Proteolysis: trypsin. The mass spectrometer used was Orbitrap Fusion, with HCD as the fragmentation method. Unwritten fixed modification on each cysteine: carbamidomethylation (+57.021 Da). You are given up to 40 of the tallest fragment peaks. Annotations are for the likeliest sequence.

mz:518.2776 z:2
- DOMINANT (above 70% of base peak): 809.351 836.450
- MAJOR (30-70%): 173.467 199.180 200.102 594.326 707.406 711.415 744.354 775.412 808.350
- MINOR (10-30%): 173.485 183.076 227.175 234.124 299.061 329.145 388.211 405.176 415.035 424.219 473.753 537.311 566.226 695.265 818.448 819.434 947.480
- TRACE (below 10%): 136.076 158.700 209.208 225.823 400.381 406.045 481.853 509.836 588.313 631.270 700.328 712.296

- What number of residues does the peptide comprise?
  The peptide is 9 residues long.

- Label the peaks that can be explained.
  424.22 → y3 +NYK
594.33 → y5 +GL
707.41 → y6 +L
836.45 → y7 +E
200.10 → b2 +AQ
329.15 → b3 +E
818.45 → y7-H2O
819.43 → y7-NH3
947.48 → y8-NH3
473.75 → y8-H2O^2
183.08 → b2-NH3
136.08 → imm. Y

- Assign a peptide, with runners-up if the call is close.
  AQELGLNYK
Conf.: 99%
Could also be: none in contention

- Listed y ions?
  y3, y5, y6 and y7.

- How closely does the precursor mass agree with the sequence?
  Calculated m/z 518.2771 implies an error of +1.0 ppm.